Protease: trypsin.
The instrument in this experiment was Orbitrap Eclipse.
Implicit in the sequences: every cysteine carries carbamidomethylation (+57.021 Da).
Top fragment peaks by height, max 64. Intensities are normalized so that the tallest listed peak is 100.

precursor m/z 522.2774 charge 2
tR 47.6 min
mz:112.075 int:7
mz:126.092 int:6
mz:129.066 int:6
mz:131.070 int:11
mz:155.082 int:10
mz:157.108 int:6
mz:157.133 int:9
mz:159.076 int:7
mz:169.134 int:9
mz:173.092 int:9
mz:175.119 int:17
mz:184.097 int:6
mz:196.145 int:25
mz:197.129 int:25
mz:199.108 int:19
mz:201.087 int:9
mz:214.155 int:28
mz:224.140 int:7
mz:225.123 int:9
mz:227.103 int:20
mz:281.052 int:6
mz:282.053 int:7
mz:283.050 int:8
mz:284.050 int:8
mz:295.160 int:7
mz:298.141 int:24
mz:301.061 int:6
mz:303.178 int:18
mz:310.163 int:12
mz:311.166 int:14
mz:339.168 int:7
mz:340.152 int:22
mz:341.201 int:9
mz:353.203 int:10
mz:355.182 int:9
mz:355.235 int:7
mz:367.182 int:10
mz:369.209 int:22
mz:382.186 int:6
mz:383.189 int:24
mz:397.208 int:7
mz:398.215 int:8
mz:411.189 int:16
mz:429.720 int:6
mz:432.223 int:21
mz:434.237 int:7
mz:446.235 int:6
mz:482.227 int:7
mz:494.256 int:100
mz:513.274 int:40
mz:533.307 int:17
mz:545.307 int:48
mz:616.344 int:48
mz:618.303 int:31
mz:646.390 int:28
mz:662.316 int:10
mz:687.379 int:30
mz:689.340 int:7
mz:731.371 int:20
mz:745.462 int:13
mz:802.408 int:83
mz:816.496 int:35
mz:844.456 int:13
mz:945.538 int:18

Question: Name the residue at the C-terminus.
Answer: Arginine, written R.

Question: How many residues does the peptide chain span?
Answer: 10 amino acid residues.

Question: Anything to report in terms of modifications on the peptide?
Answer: Negative.

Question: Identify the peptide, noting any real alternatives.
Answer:
1) QIDAALEAGR (confidence 0.99)

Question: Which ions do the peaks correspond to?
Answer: 157.11 is y1-H2O | 175.12 is y1 | 214.16 is a2 | 224.14 is b2-H2O | 225.12 is b2-NH3 | 303.18 is y3 | 339.17 is b3-H2O | 340.15 is b3-NH3 | 411.19 is b4-NH3 | 432.22 is y4 | 482.23 is b5-NH3 | 513.27 is parent-H2O++ | 545.31 is y5 | 616.34 is y6 | 687.38 is y7 | 802.41 is y8
Probably mixed in: PEAVIVSTAR, 2+, precursor 521.80. Ions: 227.10 is b2 | 298.14 is b3 | 397.21 is b4 | 434.24 is y4 | 533.31 is y5 | 646.39 is y6 | 745.46 is y7 | 816.50 is y8 | 945.54 is y9